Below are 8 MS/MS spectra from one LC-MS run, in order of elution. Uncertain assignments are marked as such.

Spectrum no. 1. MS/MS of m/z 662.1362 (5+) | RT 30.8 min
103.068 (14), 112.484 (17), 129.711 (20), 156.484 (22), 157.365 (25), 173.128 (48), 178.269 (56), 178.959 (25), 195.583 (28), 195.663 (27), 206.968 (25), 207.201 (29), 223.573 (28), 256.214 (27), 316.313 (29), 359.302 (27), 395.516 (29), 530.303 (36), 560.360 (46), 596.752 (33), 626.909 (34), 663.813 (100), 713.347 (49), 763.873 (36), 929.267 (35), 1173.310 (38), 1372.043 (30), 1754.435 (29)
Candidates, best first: unassigned

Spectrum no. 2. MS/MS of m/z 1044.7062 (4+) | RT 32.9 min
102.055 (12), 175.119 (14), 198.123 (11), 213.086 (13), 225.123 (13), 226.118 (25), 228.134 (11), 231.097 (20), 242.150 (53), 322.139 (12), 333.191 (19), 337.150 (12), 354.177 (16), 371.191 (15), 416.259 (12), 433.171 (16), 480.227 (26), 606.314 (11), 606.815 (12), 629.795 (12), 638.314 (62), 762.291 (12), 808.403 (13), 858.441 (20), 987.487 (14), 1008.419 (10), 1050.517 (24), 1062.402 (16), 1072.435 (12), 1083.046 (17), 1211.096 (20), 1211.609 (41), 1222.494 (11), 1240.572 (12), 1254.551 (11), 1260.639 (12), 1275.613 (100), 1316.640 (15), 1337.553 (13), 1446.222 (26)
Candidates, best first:
#1 YGTELNQGDM[+15.9949]KPPSYDSDEGNETEVQPQQNSQLM[+15.9949]WK (90%)
Assigned peaks:
imm E: 102.055
int. QP-CO: 198.123
int. TE-H2O: 213.086
int. QP: 226.118
int. LN: 228.134
int. TE: 231.097
int. QL: 242.150
b3: 322.139
y2: 333.191
int. QPQ: 354.177
b4-H2O: 433.171
y3: 480.227
y10-CH4SO²⁺: 606.314
y10-CH4SO²⁺+i: 606.815
y10-NH3²⁺: 629.795
y10²⁺: 638.314
y6: 808.403
y7-CH4SO: 858.441
y8: 1050.517
b19²⁺: 1072.435
y10-CH4SO: 1211.609
b22²⁺: 1222.494
y10: 1275.613
b24²⁺: 1337.553

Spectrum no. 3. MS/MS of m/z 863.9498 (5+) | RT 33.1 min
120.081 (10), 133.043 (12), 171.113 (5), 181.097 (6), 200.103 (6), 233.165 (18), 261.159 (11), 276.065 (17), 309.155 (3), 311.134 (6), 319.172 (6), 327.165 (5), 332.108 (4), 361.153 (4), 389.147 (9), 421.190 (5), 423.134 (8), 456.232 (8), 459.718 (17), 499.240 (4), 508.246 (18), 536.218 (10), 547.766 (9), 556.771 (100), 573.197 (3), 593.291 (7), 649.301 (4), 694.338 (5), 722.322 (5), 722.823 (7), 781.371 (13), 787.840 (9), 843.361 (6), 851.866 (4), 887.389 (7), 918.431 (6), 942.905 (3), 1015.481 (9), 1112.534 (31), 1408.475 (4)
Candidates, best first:
#1 LFC[+57.0215]DIC[+57.0215]DC[+57.0215]FDLHDTEDC[+57.0215]PTQAQMSEDPPHSTHHGSR (90%)
Assigned peaks:
imm F: 120.081
imm C(cam): 133.043
int. QA: 200.103
a2: 233.165
b2: 261.159
int. C[+57.0215]D: 276.065
int. PTQ-H2O: 309.155
y3: 319.172
int. PTQ: 327.165
int. SED: 332.108
int. C[+57.0215]DI: 389.147
b3: 421.190
int. FC[+57.0215]D: 423.134
y4: 456.232
y8²⁺: 459.718
y9-H2O²⁺: 499.240
y9²⁺: 508.246
b4: 536.218
y10-H2O²⁺: 547.766
y10²⁺: 556.771
y5: 593.291
b5: 649.301
y6: 694.338
y13²⁺: 722.322
y13²⁺+i: 722.823
y7: 781.371
y14²⁺: 787.840
y15-NH3²⁺: 843.361
y15²⁺: 851.866
y16²⁺: 887.389
y8: 918.431
y17-NH3²⁺: 942.905
y9: 1015.481
y10: 1112.534

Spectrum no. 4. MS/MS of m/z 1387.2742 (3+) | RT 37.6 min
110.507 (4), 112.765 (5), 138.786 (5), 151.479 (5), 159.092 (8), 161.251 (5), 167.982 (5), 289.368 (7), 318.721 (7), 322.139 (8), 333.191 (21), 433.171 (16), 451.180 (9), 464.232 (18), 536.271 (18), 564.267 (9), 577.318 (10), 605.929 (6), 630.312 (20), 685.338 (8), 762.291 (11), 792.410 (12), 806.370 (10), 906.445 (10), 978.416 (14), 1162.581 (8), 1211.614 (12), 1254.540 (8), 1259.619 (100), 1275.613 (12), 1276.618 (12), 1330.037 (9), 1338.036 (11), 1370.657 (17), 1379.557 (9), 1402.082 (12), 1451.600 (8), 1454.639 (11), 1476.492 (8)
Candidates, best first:
#1 YGTELNQGDM[+15.9949]KPPSYDSDEGNETEVQPQQNSQLMWK (90%)
Assigned peaks:
imm W: 159.092
b3: 322.139
y2: 333.191
b4-H2O: 433.171
b4: 451.180
y3: 464.232
a5: 536.271
b5: 564.267
y4: 577.318
y10²⁺: 630.312
y11-H2O²⁺: 685.338
y6: 792.410
b7: 806.370
y7: 906.445
b9: 978.416
y9: 1162.581
y10: 1259.619
y11-NH3: 1370.657

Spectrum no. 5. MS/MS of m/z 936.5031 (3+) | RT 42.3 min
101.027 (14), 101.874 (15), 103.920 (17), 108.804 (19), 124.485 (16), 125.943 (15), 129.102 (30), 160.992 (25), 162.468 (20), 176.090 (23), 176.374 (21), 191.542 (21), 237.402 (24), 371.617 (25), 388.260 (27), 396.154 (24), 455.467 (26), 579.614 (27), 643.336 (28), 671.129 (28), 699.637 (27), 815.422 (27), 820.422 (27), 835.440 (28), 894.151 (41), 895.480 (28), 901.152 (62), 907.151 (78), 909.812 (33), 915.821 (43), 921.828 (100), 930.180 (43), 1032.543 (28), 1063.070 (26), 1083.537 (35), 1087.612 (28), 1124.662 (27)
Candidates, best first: unidentified

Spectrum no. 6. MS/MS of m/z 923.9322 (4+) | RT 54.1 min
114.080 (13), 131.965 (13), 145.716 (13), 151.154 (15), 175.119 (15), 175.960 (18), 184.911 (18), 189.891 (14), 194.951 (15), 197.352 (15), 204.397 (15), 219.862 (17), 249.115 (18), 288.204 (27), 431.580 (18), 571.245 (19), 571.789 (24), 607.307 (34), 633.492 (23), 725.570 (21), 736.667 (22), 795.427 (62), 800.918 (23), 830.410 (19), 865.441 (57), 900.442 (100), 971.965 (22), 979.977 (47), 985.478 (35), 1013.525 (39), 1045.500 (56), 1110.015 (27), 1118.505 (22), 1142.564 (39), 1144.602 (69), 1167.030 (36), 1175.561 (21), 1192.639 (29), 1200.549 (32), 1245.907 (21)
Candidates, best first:
#1 ELRETVGDLEAM[+15.9949]NEMNDELQENARETELELR (90%)
Assigned peaks:
y1: 175.119
y2: 288.204
b10²⁺: 571.789
b11²⁺: 607.307
y13²⁺: 800.918
y14²⁺: 865.441
b8: 900.442
y16²⁺: 979.977
b9: 1013.525
y17²⁺: 1045.500
y18²⁺: 1110.015
b10: 1142.564
y19²⁺: 1167.030

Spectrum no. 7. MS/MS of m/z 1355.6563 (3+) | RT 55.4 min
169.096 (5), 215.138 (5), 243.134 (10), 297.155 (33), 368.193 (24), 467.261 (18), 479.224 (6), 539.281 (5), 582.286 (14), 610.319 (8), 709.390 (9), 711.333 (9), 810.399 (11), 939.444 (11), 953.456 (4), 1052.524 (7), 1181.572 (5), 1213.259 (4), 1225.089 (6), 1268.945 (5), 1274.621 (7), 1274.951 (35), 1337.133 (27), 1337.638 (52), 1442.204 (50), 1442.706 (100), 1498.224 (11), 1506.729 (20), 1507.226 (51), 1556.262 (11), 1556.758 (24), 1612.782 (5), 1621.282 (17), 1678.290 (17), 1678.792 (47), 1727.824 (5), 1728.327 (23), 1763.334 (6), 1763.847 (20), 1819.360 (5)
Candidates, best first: unidentified

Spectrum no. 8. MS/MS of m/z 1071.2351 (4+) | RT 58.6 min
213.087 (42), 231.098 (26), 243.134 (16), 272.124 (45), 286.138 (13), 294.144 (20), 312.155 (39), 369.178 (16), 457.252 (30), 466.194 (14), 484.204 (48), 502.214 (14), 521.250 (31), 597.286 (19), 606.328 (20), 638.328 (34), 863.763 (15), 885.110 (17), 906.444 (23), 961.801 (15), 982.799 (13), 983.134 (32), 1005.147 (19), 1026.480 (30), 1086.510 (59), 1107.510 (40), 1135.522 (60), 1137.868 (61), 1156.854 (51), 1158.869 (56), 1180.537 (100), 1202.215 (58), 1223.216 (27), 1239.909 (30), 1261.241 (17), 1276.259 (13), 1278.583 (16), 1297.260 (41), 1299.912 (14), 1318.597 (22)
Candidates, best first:
#1 ETVGDLEAM[+15.9949]NEMNDELQENARETELELREQLDM[+15.9949]AGAR (45%)
#2 ETVGDLEAMNEM[+15.9949]NDELQENARETELELREQLDM[+15.9949]AGAR (40%)
Localization is not certain.
Assigned peaks for the first candidate:
b2-H2O: 213.087
b2: 231.098
int. VGD: 272.124
int. GDL: 286.138
b3-H2O: 312.155
b4-H2O: 369.178
y5-CH4SO: 457.252
b5-H2O: 484.204
b5: 502.214
y5: 521.250
b6-H2O: 597.286
y11-CH4SO²⁺: 606.328
y11²⁺: 638.328
y23³⁺: 906.444
y25³⁺: 982.799
y25³⁺+i: 983.134
y26³⁺: 1026.480
y28³⁺: 1107.510
y31³⁺: 1223.216

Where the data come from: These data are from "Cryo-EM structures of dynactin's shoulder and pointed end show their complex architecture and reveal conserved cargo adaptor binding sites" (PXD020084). The sample material stems from Homo sapiens. Structural study of the dynactin complex combining cryo-EM with crosslinking mass spectrometry to build models of the shoulder and pointed end. Purified dynactin was crosslinked with BS3, digested, and crosslinked peptides were enriched by strong cation exchange and size exclusion chromatography fractionation before LC-MS/MS; crosslinks support subunit assignment. Sample details: run type: fraction series; material: purified dynactin complex from brain; treatment: BS3 crosslinking; dose: 1.5 mM BS3; time: 2 hours crosslinking at 4 °C; extract: peptide size exclusion crosslink enrichment; fraction: SEC fraction 9. Digestion was done with trypsin. Instrument used: Orbitrap Fusion Lumos.